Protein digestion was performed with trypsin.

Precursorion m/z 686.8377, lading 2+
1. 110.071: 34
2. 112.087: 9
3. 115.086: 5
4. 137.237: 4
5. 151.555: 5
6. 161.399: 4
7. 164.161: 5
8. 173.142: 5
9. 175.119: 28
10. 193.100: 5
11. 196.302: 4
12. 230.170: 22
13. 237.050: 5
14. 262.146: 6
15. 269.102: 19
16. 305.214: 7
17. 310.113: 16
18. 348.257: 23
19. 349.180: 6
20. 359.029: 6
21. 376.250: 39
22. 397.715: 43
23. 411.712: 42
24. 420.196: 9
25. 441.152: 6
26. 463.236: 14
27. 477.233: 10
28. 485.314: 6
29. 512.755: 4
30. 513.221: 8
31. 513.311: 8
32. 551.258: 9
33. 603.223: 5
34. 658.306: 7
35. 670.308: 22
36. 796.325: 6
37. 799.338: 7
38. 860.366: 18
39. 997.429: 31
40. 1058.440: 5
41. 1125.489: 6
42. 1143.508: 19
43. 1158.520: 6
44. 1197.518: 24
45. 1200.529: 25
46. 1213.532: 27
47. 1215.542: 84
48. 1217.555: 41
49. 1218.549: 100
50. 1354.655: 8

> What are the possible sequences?
* [+304.2071]-AHGDHMASSR, confident, 99%

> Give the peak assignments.
| m/z | ion |
|---|---|
| 175.12 | y1 |
| 262.15 | y2 |
| 349.18 | y3 |
| 551.26 | y5 |
| 860.37 | y8 |
| 997.43 | y9 |
| 376.25 | b1 |
| 513.31 | b2 |
| 411.71 | b5 2+ |
| 477.23 | b6 2+ |
| 512.76 | b7 2+ |
| 670.31 | y6-H2O |
| 348.26 | a1 |
| 485.31 | a2 |
| 310.11 | int(HGD) |
| 441.15 | int(GDHM) |
| 110.07 | immonium H |
| 112.09 | immonium R-NH3 |
| 305.21 | cleaved tag |

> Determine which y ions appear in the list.
y1, y2, y3, y5, y8 and y9.

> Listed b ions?
b1, b2, b5, b6 and b7.